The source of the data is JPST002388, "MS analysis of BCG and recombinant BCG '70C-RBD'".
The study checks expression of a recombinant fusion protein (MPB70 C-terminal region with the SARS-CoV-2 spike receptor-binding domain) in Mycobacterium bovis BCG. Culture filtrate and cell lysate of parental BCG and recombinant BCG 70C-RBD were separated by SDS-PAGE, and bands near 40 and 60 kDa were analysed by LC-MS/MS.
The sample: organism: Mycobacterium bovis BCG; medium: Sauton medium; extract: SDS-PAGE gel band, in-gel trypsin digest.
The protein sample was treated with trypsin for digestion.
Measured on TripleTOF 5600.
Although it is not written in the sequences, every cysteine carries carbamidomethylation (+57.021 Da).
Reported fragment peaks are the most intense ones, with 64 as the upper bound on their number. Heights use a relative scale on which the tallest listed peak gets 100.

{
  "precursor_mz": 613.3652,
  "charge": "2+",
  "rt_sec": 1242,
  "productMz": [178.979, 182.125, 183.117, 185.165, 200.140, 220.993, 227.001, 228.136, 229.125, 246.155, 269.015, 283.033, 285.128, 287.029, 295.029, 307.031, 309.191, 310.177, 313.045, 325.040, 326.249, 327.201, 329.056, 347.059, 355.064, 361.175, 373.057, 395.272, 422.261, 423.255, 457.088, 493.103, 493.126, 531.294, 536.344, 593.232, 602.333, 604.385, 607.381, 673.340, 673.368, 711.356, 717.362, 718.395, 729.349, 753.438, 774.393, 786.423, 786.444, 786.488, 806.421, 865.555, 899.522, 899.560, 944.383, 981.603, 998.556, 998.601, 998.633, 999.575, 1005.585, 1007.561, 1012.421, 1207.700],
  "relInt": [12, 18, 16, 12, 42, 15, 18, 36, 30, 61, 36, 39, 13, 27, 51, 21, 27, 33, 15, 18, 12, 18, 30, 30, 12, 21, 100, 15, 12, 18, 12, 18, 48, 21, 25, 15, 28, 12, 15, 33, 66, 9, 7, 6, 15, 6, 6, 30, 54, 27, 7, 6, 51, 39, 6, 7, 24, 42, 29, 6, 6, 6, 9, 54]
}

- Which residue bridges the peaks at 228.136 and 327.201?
  Observed 99.065, residue mass 99.068, matched to valine (V).

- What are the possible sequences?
  QVVILAAGLDAR (99%)

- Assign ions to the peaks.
  246.155 y2, 531.294 y5, 602.333 y6, 673.368 y7, 786.444 y8, 899.522 y9, 998.601 y10, 228.136 b2, 327.201 b3, 865.555 b9, 229.125 y2-NH3, 309.191 b3-H2O, 310.177 b3-NH3, 423.255 b4-NH3, 536.344 b5-NH3, 607.381 b6-NH3, 200.140 a2